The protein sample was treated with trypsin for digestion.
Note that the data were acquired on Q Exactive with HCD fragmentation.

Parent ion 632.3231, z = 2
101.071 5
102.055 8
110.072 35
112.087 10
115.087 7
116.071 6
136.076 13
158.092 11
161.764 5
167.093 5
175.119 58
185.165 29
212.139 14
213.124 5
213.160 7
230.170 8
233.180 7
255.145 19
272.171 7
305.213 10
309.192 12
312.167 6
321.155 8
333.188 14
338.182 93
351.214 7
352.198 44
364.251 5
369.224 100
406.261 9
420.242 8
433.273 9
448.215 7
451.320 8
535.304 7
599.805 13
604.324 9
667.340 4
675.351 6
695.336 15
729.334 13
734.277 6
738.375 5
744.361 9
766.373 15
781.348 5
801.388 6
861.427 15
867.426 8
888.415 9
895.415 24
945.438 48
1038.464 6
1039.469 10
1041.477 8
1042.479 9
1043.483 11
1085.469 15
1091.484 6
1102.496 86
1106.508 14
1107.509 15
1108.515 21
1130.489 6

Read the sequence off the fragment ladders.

The precursor sits at m/z 632.3231 with charge 2+, so the neutral mass is 1262.632 Da.

y ions in order from the C-terminus, measured from water plus a proton (19.018):
y1 175.119: +156.101 = R
y2 272.171: +97.052 = P
y3 369.224: +97.053 = P
y ion 729.334: +360.110 = a gap, left open
Last y ion to MH+: 534.30 = a gap (could be E + T, or M + V, after taking off the terminal +304.21, in either order)

b series, read from the N-terminus, beginning at a proton (1.007):
b1 406.261: +405.254 = T with the terminal +304.21
b2 535.304: +129.043 = E
b3 695.336: +160.032 = C(+57.02)
b4 766.373: +71.037 = A
b5 895.415: +129.042 = E
MH+ less water exceeds the last b ion by 350.21, corresponding to a gap, left open

The matched peptide reads (tmtpro)-TEC(cam)AEPPR and has a calculated mass of 1262.625 Da.

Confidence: highly likely
Explained peaks:
  102.055 Imm-E
  112.087 Imm-R-NH3
  158.092 y1-NH3
  175.119 y1
  255.145 y2-NH3
  272.171 y2
  305.213 tag ion
  351.214 y3-H2O
  352.198 y3-NH3
  369.224 y3
  406.261 b1
  535.304 b2
  667.340 a3
  695.336 b3
  729.334 y6
  738.375 a4
  766.373 b4
  867.426 a5
  895.415 b5